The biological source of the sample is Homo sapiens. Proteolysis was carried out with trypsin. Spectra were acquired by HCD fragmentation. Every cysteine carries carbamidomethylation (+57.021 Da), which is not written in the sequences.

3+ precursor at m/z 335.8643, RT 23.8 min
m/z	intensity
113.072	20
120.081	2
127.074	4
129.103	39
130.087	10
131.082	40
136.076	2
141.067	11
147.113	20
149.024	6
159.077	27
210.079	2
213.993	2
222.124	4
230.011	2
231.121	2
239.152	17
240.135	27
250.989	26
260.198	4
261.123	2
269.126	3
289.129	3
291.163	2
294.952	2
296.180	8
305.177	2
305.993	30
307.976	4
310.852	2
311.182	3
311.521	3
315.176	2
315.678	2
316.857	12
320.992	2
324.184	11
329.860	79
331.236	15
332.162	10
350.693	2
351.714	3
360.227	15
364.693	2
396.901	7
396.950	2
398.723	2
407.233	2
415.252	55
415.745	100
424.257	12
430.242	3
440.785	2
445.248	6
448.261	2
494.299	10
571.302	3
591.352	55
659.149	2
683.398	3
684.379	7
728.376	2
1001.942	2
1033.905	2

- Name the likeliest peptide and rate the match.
  GTQKPYALK (99%)

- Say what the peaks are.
  y1-H2O at 129.103, y1-NH3 at 130.087, a2 at 131.082, imm. Y at 136.076, b2-H2O at 141.067, y1 at 147.113, b2 at 159.077, y2 at 260.198, internal PY at 261.123, b3-H2O at 269.126, y5 2+ at 296.180, y8 3+ at 316.857, precursor-H2O 3+ at 329.860, y3 at 331.236, internal PYA at 332.162, y6-NH3 2+ at 351.714, y6 2+ at 360.227, b7-H2O 2+ at 364.693, y7-NH3 2+ at 415.745, y7 2+ at 424.257, b8 2+ at 430.242, internal PYAL at 445.248, y4 at 494.299, y5 at 591.352, b7-H2O at 728.376